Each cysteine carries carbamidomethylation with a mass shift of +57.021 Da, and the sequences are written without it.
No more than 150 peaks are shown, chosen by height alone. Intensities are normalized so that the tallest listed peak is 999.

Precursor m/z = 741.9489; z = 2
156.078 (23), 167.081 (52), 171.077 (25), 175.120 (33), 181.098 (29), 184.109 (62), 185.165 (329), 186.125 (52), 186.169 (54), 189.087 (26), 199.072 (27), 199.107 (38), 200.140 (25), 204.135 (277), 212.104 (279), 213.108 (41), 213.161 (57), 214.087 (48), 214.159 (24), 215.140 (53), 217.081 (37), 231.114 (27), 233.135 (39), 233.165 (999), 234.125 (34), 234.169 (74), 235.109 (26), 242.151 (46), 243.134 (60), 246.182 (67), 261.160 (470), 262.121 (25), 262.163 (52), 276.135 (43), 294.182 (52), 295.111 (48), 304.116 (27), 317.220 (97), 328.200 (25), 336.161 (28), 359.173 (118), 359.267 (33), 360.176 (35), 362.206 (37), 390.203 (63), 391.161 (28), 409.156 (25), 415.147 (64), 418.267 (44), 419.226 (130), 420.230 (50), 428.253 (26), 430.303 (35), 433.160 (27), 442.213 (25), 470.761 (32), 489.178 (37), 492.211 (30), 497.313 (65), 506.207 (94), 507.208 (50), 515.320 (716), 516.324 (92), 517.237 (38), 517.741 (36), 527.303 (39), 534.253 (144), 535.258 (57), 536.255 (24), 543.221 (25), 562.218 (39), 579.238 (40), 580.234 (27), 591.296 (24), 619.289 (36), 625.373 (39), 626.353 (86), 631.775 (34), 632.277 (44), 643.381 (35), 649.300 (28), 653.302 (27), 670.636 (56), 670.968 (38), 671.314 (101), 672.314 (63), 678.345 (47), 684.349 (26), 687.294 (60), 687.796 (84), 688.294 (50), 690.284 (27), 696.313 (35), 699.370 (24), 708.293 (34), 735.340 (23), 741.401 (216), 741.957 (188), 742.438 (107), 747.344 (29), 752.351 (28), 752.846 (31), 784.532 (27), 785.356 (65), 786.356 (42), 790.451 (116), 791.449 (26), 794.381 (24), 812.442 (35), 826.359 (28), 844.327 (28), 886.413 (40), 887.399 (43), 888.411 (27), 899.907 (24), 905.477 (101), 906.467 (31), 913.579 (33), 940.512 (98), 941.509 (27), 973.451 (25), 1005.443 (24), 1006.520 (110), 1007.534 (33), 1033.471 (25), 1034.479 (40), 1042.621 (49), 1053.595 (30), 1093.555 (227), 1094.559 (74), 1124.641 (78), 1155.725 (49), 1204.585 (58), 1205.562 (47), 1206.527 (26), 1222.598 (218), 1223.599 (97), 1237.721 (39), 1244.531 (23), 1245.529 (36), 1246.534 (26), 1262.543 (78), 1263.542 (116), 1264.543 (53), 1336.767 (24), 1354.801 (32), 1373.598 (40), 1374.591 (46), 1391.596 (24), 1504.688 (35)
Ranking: {"KAQLEELQIALVK": "90%"}
PTMs: none; Monoisotopic mass: 1481.8817 Da; Precursor error: +1.0 ppm; Cleavages seen: 10 of 12; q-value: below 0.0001; Measured neutral mass: 1481.883 Da; Residues the ladder does not order: L7-Q8, V12-K13
What each peak is:
  200.14 b2+
  246.18 y2+
  328.20 b3+
  359.27 y3+
  430.30 y4+
  470.76 b8++
  527.30 b9++
  699.37 b6+
  741.96 parent++
  784.53 y7+
  913.58 y8+
  940.51 b8+
  941.51 b8+ isotope
  1042.62 y9+
  1053.60 b9+
  1124.64 b10+
  1237.72 b11+
  1354.80 y12+
Likely also present: FLESTDFQPTIGK/2 at m/z 741.88, with y2+ 204.14, b2+ 261.16, y3+ 317.22, b3+ 390.20, y4+ 418.27, y5+ 515.32, y6+ 643.38, y7+ 790.45, y8+ 905.48, y9+ 1006.52, y10+ 1093.56, y11+ 1222.60

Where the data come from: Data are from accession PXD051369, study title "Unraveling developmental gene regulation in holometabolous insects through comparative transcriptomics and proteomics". Organism(s): Bombyx mori. Conditions of this sample: material: whole animal; time: pupa, day 3 post-pupation; stage: pupa. Peptides were produced with trypsin as the protease. Data were collected with HCD fragmentation on Orbitrap Exploris 480.